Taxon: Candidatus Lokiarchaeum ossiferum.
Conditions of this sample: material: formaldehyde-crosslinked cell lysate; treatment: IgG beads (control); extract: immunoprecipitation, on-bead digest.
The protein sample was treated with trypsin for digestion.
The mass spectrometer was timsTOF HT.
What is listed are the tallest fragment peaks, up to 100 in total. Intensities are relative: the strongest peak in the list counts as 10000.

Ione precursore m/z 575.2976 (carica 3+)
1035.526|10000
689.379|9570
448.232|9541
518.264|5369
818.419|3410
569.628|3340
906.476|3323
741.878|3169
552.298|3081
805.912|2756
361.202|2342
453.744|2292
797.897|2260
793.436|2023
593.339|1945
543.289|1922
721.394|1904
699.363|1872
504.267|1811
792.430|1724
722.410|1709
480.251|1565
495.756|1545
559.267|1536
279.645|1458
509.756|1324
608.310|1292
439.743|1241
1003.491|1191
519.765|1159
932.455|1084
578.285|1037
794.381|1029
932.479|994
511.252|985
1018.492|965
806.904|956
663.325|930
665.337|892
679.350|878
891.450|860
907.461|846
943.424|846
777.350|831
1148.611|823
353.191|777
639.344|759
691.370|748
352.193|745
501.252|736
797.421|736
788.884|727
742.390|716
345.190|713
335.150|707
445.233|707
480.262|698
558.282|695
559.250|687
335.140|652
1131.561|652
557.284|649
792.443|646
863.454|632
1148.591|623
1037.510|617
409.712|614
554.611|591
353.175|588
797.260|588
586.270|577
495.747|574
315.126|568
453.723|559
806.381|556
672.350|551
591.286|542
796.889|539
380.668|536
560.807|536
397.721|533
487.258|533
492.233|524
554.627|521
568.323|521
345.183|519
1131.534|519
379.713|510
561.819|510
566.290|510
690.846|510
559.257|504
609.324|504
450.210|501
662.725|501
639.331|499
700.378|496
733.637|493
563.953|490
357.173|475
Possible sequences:
* IQTHIQANEIQIC(+57.02)R | secure
Modified residues: carbamidomethylation on C13 | Calculated monoisotopic mass: 1722.8835 Da | Mass error: -7.3 ppm | Explained intensity: 57% | Bonds covered: 11 of 13 | Taxon: Candidatus Lokiarchaeum | Precursor neutral mass: 1722.871 Da
Fragment assignments:
- y(2), 335.150
- y(3), 448.232
- y(5), 689.379
- y(5)^2+, 345.190
- y(6), 818.419
- y(6)^2+, 409.712
- y(7), 932.455
- y(8), 1003.491
- y(9), 1131.561
- y(9)^2+, 566.290
- y(12)^2+, 741.878
- y(13)^2+, 805.912
- b(4), 480.251
- b(5), 593.339
- b(6), 721.394
- b(6)^2+, 361.202
- b(7), 792.430
- b(8), 906.476
- b(8)^2+, 453.744
- b(9), 1035.526
- b(9)^2+, 518.264
- b(10), 1148.611
- y(4)-H2O, 558.282
- y(4)-NH3, 559.267
- y(5)-NH3, 672.350
- y(9)-H2O^2+, 557.284
- y(13)-H2O^2+, 796.889
- b(6)-H2O^2+, 352.193
- b(8)-NH3^2+, 445.233
- b(9)-NH3, 1018.492
- b(9)-NH3^2+, 509.756
- p-NH3^3+, 569.628